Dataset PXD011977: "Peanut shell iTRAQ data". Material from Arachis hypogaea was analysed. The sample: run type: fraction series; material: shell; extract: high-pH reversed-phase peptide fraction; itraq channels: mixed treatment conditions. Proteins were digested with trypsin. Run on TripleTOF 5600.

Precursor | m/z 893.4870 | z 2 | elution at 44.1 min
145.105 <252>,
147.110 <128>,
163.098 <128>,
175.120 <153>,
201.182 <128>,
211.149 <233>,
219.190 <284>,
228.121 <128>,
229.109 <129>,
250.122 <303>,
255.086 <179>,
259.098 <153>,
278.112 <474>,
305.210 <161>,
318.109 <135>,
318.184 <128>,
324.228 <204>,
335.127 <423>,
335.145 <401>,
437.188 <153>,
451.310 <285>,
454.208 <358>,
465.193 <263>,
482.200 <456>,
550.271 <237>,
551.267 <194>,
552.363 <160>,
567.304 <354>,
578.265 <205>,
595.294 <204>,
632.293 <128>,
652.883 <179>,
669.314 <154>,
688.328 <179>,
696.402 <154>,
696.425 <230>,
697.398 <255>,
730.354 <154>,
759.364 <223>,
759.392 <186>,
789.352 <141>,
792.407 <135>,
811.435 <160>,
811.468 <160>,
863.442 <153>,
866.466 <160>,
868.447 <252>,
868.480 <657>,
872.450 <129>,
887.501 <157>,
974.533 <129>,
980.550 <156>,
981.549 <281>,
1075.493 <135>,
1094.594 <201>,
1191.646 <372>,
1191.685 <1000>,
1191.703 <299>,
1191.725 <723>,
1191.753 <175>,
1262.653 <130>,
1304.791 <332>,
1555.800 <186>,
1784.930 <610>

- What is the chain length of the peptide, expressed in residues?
  14 residues in total.

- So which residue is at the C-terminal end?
  Lysine (K).

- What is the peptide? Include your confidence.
  NYGFLPLIGDGSTK(itraq8) (prob. 99%)

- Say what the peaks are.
  250.12 [a2]; 278.11 [b2]; 305.21 [tag ion]; 318.11 [b3-17]; 324.23 [internal-LPL]; 451.31 [y1]; 454.21 [a4]; 482.20 [b4]; 552.36 [y2]; 578.27 [b5-17]; 595.29 [b5]; 652.88 [y10^2+]; 696.43 [y4]; 811.44 [y5]; 868.48 [y6]; 981.55 [y7]; 1191.69 [y9]; 1304.79 [y10]

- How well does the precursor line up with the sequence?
  Computed m/z 893.4881, giving -1.2 ppm error.

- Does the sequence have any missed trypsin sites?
  No missed sites.